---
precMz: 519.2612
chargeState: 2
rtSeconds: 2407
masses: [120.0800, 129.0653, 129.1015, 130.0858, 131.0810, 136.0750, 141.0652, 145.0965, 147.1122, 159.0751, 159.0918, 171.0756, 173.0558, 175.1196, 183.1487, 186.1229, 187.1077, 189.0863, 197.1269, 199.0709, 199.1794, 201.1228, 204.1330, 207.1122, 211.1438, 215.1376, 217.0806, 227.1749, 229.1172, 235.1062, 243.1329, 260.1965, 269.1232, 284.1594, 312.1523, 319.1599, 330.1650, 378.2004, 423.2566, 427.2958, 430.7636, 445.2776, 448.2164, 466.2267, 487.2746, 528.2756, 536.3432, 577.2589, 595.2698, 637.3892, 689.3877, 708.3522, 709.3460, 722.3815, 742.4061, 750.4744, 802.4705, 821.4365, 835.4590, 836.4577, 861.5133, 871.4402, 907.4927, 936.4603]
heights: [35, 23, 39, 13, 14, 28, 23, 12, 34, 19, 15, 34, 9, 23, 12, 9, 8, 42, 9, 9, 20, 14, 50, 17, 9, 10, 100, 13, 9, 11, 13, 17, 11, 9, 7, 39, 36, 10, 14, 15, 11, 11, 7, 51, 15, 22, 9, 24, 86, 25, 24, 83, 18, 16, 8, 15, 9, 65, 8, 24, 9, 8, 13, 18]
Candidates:
  TDLLEFDGK | near certain
Explained intensity: 60%; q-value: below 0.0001; Protein's organism: Caenorhabditis elegans; Neutral mass: 1036.508 Da; Stretches of unproven order: none
Ion assignments: 217.0806 b2 | 595.2698 y5 | 708.3522 y6 | 821.4365 y7 | 466.2267 y4 | 204.1330 y2 | 189.0863 a2 | 319.1599 y3 | 129.1015 y1-H2O | 330.1650 b3 | 120.0800 imm. F | 147.1122 y1 | 577.2589 y5-H2O | 199.1794 internal-LL-CO | 936.4603 y8 | 201.1228 internal-DL-CO | 243.1329 internal-LE | 130.0858 y1-NH3 | 227.1749 internal-LL | 215.1376 internal-LE-CO | 186.1229 y2-H2O | 229.1172 internal-DL | 199.0709 b2-H2O | 173.0558 internal-DG | 187.1077 y2-NH3 | 312.1523 b3-H2O | 448.2164 y4-H2O

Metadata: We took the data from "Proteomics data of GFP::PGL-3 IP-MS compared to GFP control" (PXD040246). Material from Caenorhabditis elegans was analysed. The sample: material: embryos; treatment: heat stress (26 °C); extract: GFP-Trap immunoprecipitation. Peptides were generated by digestion with trypsin. The instrument was Orbitrap Exploris 480, and the fragmentation method was HCD.